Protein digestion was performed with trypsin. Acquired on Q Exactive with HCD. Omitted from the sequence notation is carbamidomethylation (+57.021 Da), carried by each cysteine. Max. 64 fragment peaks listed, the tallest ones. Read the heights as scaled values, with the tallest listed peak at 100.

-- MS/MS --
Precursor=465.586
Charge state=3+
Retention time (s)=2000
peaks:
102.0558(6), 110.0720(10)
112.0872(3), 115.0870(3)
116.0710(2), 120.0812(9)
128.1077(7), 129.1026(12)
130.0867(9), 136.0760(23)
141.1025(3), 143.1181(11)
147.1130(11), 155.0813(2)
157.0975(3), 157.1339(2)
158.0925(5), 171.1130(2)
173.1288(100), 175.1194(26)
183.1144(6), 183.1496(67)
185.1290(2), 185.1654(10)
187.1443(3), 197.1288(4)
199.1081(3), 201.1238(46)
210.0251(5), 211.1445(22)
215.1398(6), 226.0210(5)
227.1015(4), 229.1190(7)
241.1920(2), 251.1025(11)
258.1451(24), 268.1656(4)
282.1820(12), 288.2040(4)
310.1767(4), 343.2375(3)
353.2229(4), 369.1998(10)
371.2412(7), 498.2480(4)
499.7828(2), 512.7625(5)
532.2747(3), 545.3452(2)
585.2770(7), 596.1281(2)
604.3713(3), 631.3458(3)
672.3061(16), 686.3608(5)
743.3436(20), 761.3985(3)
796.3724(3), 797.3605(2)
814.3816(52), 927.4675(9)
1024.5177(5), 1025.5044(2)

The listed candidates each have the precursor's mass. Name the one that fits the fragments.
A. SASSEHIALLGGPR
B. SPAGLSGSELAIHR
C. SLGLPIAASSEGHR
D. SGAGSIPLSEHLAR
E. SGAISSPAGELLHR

C; SLGLPIAASSEGHR.

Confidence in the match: very strong
Peaks accounted for: {"imm E": 102.0558, "imm H": 110.0720, "imm R-NH3": 112.0872, "internal-LG-CO": 143.1181, "internal-IA-CO": 157.1339, "y(1)-NH3": 158.0925, "internal-LG": 171.1130, "a(2)": 173.1288, "y(1)": 175.1194, "b(2)-H2O": 183.1144, "internal-LP-CO": 183.1496, "internal-IA": 185.1290, "b(2)": 201.1238, "internal-LP": 211.1445, "b(3)": 258.1451, "internal-GLP": 268.1656, "internal-PIA": 282.1820, "b(4)-H2O": 353.2229, "y(3)": 369.1998, "y(4)": 498.2480, "y(10)²⁺": 512.7625, "y(5)": 585.2770, "y(6)": 672.3061, "y(7)": 743.3436, "y(8)-H2O": 796.3724, "y(8)-NH3": 797.3605, "y(8)": 814.3816, "y(9)": 927.4675, "y(10)": 1024.5177}